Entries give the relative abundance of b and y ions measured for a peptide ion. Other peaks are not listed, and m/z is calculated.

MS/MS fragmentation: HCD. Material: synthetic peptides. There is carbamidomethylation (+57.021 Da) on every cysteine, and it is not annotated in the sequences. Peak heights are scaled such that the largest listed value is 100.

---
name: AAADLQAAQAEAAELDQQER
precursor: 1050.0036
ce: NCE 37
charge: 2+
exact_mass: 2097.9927
mz_array: [143.081, 175.119, 214.119, 329.146, 432.220, 442.230, 560.279, 570.288, 675.306, 788.390, 917.432, 988.469, 1059.506, 1188.549, 1259.586, 1387.645, 1458.682, 1529.719]
intensity_array: [45.0, 48.5, 14.9, 51.1, 11.1, 20.1, 100.0, 16.1, 14.7, 26.2, 12.8, 17.1, 48.8, 31.6, 43.3, 21.6, 46.9, 46.1]
ann: ["b2", "y1", "b3", "b4", "y3", "b5", "y4", "b6", "y5", "y6", "y7", "y8", "y9", "y10", "y11", "y12", "y13", "y14"]

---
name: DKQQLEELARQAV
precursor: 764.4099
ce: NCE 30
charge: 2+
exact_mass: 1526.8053
mz_array: [118.086, 189.123, 244.129, 317.182, 372.188, 473.283, 500.246, 544.320, 606.323, 613.330, 642.849, 657.404, 670.352, 705.870, 706.896, 742.373, 786.447, 871.416, 915.489, 984.500, 1028.573, 1055.537, 1156.632, 1211.638, 1284.691]
intensity_array: [4.4, 4.3, 54.5, 6.7, 65.7, 37.2, 20.8, 50.5, 9.3, 18.5, 5.4, 40.1, 23.1, 39.4, 33.0, 8.9, 54.2, 6.0, 100.0, 5.7, 84.0, 4.4, 74.8, 7.2, 33.3]
ann: ["y1", "y2", "b2", "y3", "b3", "y4", "b4", "y5", "b10^2+", "b5", "y11^2+", "y6", "b11^2+", "b12^2+", "y12^2+", "b6", "y7", "b7", "y8", "b8", "y9", "b9", "y10", "b10", "y11"]

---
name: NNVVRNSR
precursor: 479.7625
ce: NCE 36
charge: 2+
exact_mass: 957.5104
mz_array: [175.119, 229.093, 262.151, 328.162, 365.720, 376.194, 422.741, 784.406]
intensity_array: [74.6, 100.0, 15.2, 33.3, 7.7, 37.1, 17.2, 8.7]
ann: ["y1", "b2", "y2", "b3", "y6^2+", "y3", "y7^2+", "b7"]